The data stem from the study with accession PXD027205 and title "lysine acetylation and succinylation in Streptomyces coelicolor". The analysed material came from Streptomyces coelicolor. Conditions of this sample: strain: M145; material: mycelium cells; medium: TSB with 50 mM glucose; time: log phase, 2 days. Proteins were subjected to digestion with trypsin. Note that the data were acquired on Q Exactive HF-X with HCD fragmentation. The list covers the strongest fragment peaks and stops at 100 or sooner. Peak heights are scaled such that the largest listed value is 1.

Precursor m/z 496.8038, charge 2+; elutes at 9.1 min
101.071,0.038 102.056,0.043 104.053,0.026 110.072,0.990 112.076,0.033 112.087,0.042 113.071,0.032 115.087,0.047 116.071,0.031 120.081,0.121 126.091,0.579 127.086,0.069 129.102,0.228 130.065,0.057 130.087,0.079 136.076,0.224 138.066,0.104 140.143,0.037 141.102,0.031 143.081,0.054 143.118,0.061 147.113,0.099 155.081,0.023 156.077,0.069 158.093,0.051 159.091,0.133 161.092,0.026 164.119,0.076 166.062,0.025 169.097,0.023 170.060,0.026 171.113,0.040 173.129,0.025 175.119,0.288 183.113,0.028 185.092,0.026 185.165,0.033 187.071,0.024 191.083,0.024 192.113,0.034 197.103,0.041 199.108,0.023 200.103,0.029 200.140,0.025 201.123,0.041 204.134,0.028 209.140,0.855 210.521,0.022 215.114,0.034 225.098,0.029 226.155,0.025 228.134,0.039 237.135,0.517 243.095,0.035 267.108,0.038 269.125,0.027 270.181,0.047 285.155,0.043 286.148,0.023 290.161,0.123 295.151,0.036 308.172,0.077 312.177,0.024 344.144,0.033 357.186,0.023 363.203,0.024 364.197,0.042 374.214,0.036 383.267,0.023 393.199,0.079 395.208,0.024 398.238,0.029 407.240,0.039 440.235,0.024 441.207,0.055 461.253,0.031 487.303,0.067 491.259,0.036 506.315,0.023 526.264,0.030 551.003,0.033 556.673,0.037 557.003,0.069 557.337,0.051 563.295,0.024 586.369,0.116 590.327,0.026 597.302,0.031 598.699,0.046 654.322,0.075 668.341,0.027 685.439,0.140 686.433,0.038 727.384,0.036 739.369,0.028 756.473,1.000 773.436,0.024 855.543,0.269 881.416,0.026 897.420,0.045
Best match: HVAVVLAGAR [confident]
Elemental formula: C44H77N15O11; Precursor mass error: +0.4 ppm; Intensity explained: 55%; Bond coverage: 7 of 9; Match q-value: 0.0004; From protein: Phenylalanine--tRNA ligase beta subunit (pheT, O88054); Position in protein: 631-640; Taxon: Streptomyces coelicolor; Order not shown by the fragments: A7-A9
Identified fragments:
175.119  y(1) +R
374.214  y(4) +AGA
487.303  y(5) +L
586.369  y(6) +V
685.439  y(7) +V
756.473  y(8) +A
855.543  y(9) +V
237.135  b(2) +HV
308.172  b(3) +A
407.240  b(4) +V
506.315  b(5) +V
158.093  y(1)-NH3
286.148  y(3)-NH3
357.186  y(4)-NH3
290.161  b(3)-H2O
209.140  a(2)
143.118  VA-CO internal
171.113  VA internal
200.103  AGA internal
270.181  VAV internal
383.267  AVVL internal
110.072  H immonium
112.087  R-NH3 immonium